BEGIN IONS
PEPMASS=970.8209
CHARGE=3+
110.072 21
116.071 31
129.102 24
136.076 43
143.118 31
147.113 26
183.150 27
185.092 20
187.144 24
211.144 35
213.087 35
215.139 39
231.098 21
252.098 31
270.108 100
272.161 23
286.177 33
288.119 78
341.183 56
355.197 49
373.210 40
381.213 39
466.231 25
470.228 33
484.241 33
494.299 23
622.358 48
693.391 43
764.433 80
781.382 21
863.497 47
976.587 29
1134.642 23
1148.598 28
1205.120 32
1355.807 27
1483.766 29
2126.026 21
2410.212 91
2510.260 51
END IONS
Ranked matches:
1. E(me)SGITPDFTAGHSLGEYSALVAAGALSFK (90%)
Modifications: methylation on E1 | Molecular formula: C131H200N32O43 | Calculated monoisotopic mass: 2909.4447 Da | Precursor mass error: -1.3 ppm | Intensity explained: 62% | Cleavages seen: 14 of 28 | Source protein: Malonyl CoA-acyl carrier protein transacylase (fabD, P71019)
Peak assignments: 110.072 immonium H, 116.071 a1, 129.102 y1-H2O, 136.076 immonium Y, 147.113 y1, 187.144 int. IT-CO, 213.087 b2-H2O, 215.139 int. IT, 231.098 b2, 270.108 b3-H2O, 272.161 int. GIT, 288.119 b3, 381.213 y3, 484.241 b5-H2O, 494.299 y4, 622.358 y6, 693.391 y7, 764.433 y8, 863.497 y9, 976.587 y10, 1134.642 y12, 1205.120 y24^2, 1483.766 y15, 2510.260 y25

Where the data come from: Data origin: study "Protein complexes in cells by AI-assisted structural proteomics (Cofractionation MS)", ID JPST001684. The sample comes from Bacillus subtilis subsp. subtilis str. 168. Conditions of this sample: strain: 168. The peptides come from proteins digested with trypsin. The experiment used Q Exactive as its mass spectrometer.